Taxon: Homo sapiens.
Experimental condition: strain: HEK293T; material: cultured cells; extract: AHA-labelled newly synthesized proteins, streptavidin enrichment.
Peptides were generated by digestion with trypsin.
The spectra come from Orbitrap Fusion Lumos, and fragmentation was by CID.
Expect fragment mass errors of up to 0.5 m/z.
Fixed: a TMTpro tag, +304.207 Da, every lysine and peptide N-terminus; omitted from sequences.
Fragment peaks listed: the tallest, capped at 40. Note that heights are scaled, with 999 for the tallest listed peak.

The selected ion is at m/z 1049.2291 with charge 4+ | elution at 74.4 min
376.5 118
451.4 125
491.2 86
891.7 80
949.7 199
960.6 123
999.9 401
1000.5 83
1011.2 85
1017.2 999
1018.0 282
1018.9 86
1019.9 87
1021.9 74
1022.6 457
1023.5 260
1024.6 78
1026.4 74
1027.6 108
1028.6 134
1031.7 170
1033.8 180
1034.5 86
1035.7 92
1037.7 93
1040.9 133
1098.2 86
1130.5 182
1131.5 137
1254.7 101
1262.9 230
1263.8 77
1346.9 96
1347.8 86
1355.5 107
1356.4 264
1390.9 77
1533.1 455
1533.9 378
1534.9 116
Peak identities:
1533.1 → b24-H2O^2 or b24-NH3^2
1130.5 → b7
1131.5 → b7+i
1355.5 → y23^2
491.2 → b2
1000.5 → b15^2
1390.9 → y24^2
1021.9 → y27^3
Suggested sequence: DAPWNNQPDAAWNSQFEGPWNSQHEQPPWGGGQR isolated at M+1, probability 15%; else DAPWNNQPDAAWNSQFEGPWNSQHEQ[+0.9840]PPWGGGQR, probability 5%; else DAPWNNQPDAAWNSQFEGPWNSQ[+0.9840]HEQPPWGGGQR, probability 5%; else DAPWNNQPDAAWNSQFEGPWNSQHEQPPWGGGQ[+0.9840]R, probability 5%; else other, probability 70%